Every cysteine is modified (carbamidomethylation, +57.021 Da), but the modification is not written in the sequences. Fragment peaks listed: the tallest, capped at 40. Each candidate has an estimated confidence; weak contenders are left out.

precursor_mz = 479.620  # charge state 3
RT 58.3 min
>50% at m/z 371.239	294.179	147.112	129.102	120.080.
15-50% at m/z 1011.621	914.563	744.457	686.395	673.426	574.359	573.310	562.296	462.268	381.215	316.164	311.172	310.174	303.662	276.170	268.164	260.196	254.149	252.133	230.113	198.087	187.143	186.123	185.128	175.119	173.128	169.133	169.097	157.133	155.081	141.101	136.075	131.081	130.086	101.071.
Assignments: [(147.112, "y1 +K"), (260.196, "y2 +L"), (744.457, "y6"), (914.563, "y8 +GI"), (1011.621, "y9 +P"), (129.102, "y1-H2O"), (130.086, "y1-NH3"), (198.087, "b2-H2O"), (311.172, "b3-H2O"), (562.296, "b6-H2O"), (101.071, "a1"), (252.133, "int(PPG)"), (268.164, "int(PGI)")]
Sequence: QSLPPGIQVKELK
Match probability: 90%
Chemical formula: C65H113N17O19; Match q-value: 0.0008; Protein: Large ribosomal subunit protein eL38 (rpl-38, O17570); Organism: Caenorhabditis elegans

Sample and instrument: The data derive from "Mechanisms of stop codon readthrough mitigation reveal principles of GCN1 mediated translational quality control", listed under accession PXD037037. The study's record names Caenorhabditis elegans and Homo sapiens. Peptides were generated by digestion with trypsin. Fragmentation was carried out by HCD, with Q Exactive HF as the instrument.